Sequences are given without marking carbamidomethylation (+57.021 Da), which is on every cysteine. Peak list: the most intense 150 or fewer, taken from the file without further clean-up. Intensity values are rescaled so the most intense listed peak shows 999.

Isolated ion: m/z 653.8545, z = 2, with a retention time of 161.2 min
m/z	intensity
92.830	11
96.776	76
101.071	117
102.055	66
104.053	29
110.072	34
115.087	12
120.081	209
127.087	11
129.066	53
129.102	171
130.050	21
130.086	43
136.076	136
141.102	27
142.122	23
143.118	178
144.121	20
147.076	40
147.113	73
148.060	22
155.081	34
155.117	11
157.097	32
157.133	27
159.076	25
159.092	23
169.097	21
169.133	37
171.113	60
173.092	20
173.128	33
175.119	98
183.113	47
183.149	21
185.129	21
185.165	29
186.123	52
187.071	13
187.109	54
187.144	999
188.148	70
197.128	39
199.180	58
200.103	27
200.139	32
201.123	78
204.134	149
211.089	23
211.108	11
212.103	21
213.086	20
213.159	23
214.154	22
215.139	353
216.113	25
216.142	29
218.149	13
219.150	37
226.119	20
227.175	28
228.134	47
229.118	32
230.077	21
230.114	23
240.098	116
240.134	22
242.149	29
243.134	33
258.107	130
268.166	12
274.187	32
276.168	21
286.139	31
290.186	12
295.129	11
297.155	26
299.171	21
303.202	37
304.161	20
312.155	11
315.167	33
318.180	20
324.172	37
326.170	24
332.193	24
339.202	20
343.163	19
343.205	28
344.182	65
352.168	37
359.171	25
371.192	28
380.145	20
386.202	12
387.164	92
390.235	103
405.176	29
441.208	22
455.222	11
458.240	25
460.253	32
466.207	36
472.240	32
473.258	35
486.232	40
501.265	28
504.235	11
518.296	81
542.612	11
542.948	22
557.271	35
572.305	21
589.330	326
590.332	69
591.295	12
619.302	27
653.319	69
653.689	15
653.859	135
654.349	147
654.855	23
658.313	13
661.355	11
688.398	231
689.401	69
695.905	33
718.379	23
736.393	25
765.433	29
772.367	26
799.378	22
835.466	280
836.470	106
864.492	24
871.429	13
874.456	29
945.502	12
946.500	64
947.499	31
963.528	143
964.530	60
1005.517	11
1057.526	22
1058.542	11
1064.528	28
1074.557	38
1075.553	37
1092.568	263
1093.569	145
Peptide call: TIEQFVAQSVGK (0.99)
Theoretical neutral mass: 1305.6929 Da
Mass error: +1.2 ppm
Matched intensity: 67%
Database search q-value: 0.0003
Measured neutral mass: 1305.694 Da
Fragment ions:
101.071 imm Q
102.055 imm E
120.081 imm F
129.102 y1-H2O
130.086 y1-NH3
143.118 internal VA-CO
144.121 internal VA-CO M+1
147.113 y1
157.097 internal VG
171.113 internal VA
186.123 y2-H2O
187.109 y2-NH3
187.144 a2
188.148 a2 M+1
197.128 b2-H2O
200.103 internal AQ
204.134 y2
215.139 b2
216.142 b2 M+1
230.114 internal EQ-CO
240.098 internal EQ-H2O
243.134 internal IE
258.107 internal EQ
297.155 internal QSV-H2O
299.171 internal VAQ
303.202 y3
315.167 internal QSV
318.180 internal FVA
326.170 b3-H2O
344.182 b3
371.192 internal IEQ
386.202 internal VAQS
387.164 internal EQF-H2O
390.235 y4
405.176 internal EQF
472.240 b4
473.258 y9-H2O 2+
501.265 y5-NH3
518.296 y5
572.305 y6-NH3
589.330 y6
590.332 y6 M+1
619.302 b5
688.398 y7
689.401 y7 M+1
718.379 b6
835.466 y8
836.470 y8 M+1
946.500 y9-NH3
947.499 y9-NH3 M+1
963.528 y9
964.530 y9 M+1
1074.557 y10-H2O
1075.553 y10-H2O M+1
1092.568 y10
1093.569 y10 M+1

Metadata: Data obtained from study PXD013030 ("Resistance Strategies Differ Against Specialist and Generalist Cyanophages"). Sample details: organism: Synechococcus; treatment: cyanophage infection. Digestion of the proteins employed trypsin. The measurements used Q Exactive as the mass spectrometer and HCD for fragmentation.